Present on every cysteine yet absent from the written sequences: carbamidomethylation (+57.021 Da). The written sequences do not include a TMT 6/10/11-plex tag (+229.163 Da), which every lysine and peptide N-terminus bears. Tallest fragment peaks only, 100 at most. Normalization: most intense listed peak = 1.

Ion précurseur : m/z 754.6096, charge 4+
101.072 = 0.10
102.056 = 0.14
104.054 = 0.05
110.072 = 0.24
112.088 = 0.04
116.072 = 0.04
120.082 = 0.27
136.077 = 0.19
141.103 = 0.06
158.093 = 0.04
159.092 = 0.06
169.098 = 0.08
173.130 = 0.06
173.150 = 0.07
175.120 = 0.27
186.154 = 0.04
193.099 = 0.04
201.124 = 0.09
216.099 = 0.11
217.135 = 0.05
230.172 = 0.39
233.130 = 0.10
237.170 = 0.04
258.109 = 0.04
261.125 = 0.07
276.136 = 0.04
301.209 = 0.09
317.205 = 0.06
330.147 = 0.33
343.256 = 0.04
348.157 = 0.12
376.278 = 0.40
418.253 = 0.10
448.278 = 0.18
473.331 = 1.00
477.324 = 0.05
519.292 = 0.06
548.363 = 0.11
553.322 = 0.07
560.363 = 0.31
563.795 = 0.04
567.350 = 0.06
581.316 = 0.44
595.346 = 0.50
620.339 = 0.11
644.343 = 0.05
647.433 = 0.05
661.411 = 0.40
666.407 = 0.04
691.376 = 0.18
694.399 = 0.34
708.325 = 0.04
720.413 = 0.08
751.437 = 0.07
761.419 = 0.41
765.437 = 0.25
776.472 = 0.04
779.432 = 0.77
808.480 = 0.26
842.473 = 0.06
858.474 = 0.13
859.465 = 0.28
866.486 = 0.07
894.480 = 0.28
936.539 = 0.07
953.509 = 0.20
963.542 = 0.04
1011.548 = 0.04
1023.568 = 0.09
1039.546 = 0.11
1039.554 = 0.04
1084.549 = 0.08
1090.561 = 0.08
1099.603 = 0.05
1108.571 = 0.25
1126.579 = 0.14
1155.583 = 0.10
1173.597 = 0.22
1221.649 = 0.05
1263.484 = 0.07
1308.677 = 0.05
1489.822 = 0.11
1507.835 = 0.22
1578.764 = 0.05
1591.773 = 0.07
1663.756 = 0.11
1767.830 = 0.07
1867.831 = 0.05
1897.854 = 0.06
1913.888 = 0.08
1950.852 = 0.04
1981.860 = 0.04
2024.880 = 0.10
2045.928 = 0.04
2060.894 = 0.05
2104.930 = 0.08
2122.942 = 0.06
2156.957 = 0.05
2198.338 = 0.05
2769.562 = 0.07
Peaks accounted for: {"175.120": "y1+ +R", "519.292": "y5+", "620.339": "y6+ +T", "691.376": "y7+ +A", "859.465": "y9+ +PA", "2024.880": "y18+", "317.205": "b1+ +S", "418.253": "b2+ +T", "581.316": "b3+ +Y", "694.399": "b4+ +I", "765.437": "b5+ +A", "894.480": "b6+ +E", "1663.756": "b12+", "1897.854": "b14+ +FS", "2156.957": "b16+ +MQ", "158.093": "y1-NH3+", "2104.930": "y19-NH3+", "553.322": "a3+", "666.407": "a4+", "866.486": "a6+", "101.072": "imm. Q", "102.056": "imm. E", "104.054": "imm. M", "112.088": "imm. R-NH3", "120.082": "imm. F", "136.077": "imm. Y", "230.172": "cleaved tag"}
Candidate: STYIAEPPFFQDFSMQPAATSASVR plus a potassium ion in place of a proton (+37.956 Da), site not determined
Posterior probability: 0.90
Species: Cupriavidus necator | Measured neutral mass: 3014.409 Da

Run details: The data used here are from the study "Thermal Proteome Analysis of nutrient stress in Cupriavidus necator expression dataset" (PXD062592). Sampled organism(s): Cupriavidus necator H16. Sample details: strain: H16; material: cells. Proteolytic enzyme: trypsin. Instrument for these spectra: Q Exactive. The software merged each recognised isotope cluster into one peak at charge 1.